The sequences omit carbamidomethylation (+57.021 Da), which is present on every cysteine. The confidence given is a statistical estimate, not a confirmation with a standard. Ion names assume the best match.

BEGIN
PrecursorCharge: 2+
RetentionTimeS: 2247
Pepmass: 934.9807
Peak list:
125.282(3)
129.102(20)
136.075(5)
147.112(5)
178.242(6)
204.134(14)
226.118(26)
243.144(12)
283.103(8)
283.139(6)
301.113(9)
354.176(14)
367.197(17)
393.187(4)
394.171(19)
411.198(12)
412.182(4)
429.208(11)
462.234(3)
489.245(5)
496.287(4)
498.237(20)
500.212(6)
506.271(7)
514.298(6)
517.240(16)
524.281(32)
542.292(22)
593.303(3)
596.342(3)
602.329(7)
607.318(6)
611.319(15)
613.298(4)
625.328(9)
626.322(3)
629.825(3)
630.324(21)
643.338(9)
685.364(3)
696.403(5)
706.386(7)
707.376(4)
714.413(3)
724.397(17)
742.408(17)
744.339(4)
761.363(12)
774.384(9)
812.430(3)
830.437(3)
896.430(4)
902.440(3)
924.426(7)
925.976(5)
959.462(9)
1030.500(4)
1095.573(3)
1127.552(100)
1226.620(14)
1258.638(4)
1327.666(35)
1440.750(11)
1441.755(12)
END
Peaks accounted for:
147.112	y1
204.134	y2
367.197	y3
498.237	y4
611.319	y5
774.384	y6
902.440	y7
959.462	y8
1030.500	y9
1127.552	y10
1226.620	y11
1327.666	y12
1440.750	y13
301.113	b3
429.208	b4
542.292	b5
643.338	b6
742.408	b7
1095.573	b11
1258.638	b12
629.825	b12^2+
129.102	y1-18
283.103	b3-18
411.198	b4-18
412.182	b4-17
524.281	b5-18
625.328	b6-18
724.397	b7-18
514.298	a5
714.413	a7
925.976	parent-18^2+
226.118	internal PAG
243.144	internal NK
354.176	internal PAGQ
462.234	internal GQYI
517.240	internal PAGQY
630.324	internal PAGQYI
136.075	imm. Y
1441.755	y13 isotope
Proposed sequence: EGNKITVPAGQYIMYGK (0.99)
PTMs: none
Bonds covered: 14 of 16
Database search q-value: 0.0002
Precursor neutral mass: 1867.947 Da
Residues whose order the peaks leave open: E1-N3

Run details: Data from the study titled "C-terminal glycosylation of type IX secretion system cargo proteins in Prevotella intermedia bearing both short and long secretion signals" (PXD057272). Source species: Prevotella intermedia ATCC 25611 = DSM 20706. The sample: strain: ATCC 25611; medium: brain-heart infusion and tryptic soy broth with hemin, vitamin K and cysteine; time: 24 h growth. The digest was prepared with trypsin. The spectra come from Orbitrap Fusion Lumos, and fragmentation was by HCD.